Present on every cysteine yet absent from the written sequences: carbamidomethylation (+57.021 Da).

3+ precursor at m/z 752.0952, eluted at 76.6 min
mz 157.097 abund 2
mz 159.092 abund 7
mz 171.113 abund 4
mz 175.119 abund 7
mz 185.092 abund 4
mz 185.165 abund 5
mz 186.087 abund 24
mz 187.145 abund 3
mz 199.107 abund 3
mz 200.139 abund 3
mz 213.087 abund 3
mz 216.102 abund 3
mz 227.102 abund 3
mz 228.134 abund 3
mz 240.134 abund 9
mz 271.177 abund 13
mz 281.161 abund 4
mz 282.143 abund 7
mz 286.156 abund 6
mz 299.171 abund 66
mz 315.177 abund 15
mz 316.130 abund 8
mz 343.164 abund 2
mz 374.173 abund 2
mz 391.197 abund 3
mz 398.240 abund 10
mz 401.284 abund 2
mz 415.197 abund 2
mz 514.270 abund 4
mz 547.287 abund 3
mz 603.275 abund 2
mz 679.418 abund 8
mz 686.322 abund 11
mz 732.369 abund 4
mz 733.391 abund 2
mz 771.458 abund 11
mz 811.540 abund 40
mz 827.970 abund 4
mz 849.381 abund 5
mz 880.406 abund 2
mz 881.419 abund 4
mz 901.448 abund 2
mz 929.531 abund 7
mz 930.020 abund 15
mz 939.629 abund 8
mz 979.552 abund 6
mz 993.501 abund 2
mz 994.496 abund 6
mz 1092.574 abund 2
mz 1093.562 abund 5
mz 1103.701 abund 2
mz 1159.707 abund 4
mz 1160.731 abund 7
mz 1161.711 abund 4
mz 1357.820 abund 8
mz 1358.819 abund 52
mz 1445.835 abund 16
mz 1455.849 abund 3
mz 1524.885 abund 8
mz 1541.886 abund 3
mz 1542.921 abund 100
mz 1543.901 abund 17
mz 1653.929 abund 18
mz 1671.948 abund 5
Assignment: NALVWEPSPTGYKPTLVLLR
Probability: 0.99
Lower-ranked matches: none in contention
Formula: C106H168N26O28; Calculated mass: 2253.2521 Da; Error: +5.2 ppm; Backbone bonds with an ion: 11 of 19; Source protein: Actin-related protein 2/3 complex subunit (SMACR_04839, A0A8S8ZTJ1); Residues: 77-96; Protein's organism: Sordaria macrospora; Residues the ladder does not order: N1-A2, W5-E6, P7-S8, G11-Y12, P14-V17
Labelled peaks:
mz 157.097 abund 2 <int. PS-CO>
mz 159.092 abund 7 <immonium W>
mz 171.113 abund 4 <int. PT-CO>
mz 175.119 abund 7 <y1>
mz 185.092 abund 4 <int. PS>
mz 185.165 abund 5 <none>
mz 186.087 abund 24 <b2>
mz 187.145 abund 3 <none>
mz 199.107 abund 3 <int. PT>
mz 200.139 abund 3 <none>
mz 213.087 abund 3 <none>
mz 216.102 abund 3 <none>
mz 227.102 abund 3 <int. EP>
mz 228.134 abund 3 <none>
mz 240.134 abund 9 <none>
mz 271.177 abund 13 <a3>
mz 281.161 abund 4 <b3-H2O>
mz 282.143 abund 7 <b3-NH3>
mz 286.156 abund 6 <int. VW>
mz 299.171 abund 66 <b3>
mz 315.177 abund 15 <none>
mz 316.130 abund 8 <int. WE>
mz 343.164 abund 2 <int. SPTG>
mz 374.173 abund 2 <none>
mz 391.197 abund 3 <none>
mz 398.240 abund 10 <b4>
mz 401.284 abund 2 <y3>
mz 415.197 abund 2 <int. VWE>
mz 514.270 abund 4 <none>
mz 547.287 abund 3 <int. PTGYK>
mz 603.275 abund 2 <int. PSPTGY>
mz 679.418 abund 8 <y12 2+>
mz 686.322 abund 11 <none>
mz 732.369 abund 4 <none>
mz 733.391 abund 2 <none>
mz 771.458 abund 11 <y14 2+>
mz 811.540 abund 40 <y7>
mz 827.970 abund 4 <none>
mz 849.381 abund 5 <none>
mz 880.406 abund 2 <b8-NH3>
mz 881.419 abund 4 <none>
mz 901.448 abund 2 <none>
mz 929.531 abund 7 <none>
mz 930.020 abund 15 <none>
mz 939.629 abund 8 <y8>
mz 979.552 abund 6 <none>
mz 993.501 abund 2 <none>
mz 994.496 abund 6 <b9>
mz 1092.574 abund 2 <none>
mz 1093.562 abund 5 <none>
mz 1103.701 abund 2 <none>
mz 1159.707 abund 4 <y10>
mz 1160.731 abund 7 <none>
mz 1161.711 abund 4 <none>
mz 1357.820 abund 8 <y12>
mz 1358.819 abund 52 <none>
mz 1445.835 abund 16 <none>
mz 1455.849 abund 3 <none>
mz 1524.885 abund 8 <y14-NH3>
mz 1541.886 abund 3 <y14>
mz 1542.921 abund 100 <none>
mz 1543.901 abund 17 <none>
mz 1653.929 abund 18 <y15-NH3>
mz 1671.948 abund 5 <none>

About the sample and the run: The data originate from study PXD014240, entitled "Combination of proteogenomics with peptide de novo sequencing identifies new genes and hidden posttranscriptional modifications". Sample organism: Sordaria macrospora. Experimental condition: strain: R19027 (wild type); genotype: wild type; genome: PRJNA391581; material: mycelium; time: 7 days; medium: BMM liquid medium; method: trypsin digestion, pH 8. The proteins were cleaved with trypsin.